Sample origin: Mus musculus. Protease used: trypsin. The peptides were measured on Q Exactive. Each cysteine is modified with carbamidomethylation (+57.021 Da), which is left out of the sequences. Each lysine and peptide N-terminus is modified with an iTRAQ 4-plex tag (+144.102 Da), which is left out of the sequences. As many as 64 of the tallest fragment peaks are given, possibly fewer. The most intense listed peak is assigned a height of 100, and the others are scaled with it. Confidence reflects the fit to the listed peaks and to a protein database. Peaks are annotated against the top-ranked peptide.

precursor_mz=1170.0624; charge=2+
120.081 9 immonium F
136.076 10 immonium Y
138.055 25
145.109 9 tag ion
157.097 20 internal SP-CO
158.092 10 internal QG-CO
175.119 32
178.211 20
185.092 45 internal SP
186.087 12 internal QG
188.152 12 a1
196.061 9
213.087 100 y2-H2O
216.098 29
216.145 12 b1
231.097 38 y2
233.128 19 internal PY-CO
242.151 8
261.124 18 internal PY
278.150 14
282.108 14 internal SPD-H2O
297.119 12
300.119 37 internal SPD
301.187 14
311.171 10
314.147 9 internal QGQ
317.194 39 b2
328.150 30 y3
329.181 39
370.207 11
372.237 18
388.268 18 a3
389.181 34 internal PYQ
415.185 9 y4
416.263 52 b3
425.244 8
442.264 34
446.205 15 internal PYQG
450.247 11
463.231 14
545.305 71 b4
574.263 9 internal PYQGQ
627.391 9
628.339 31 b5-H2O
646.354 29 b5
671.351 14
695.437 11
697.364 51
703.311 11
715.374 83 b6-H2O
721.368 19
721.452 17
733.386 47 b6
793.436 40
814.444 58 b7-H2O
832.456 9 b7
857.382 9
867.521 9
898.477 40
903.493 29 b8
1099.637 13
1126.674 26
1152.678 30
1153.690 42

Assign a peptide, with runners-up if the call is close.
{"ATVETSVAPYQGQEATFSPDP": "confident"}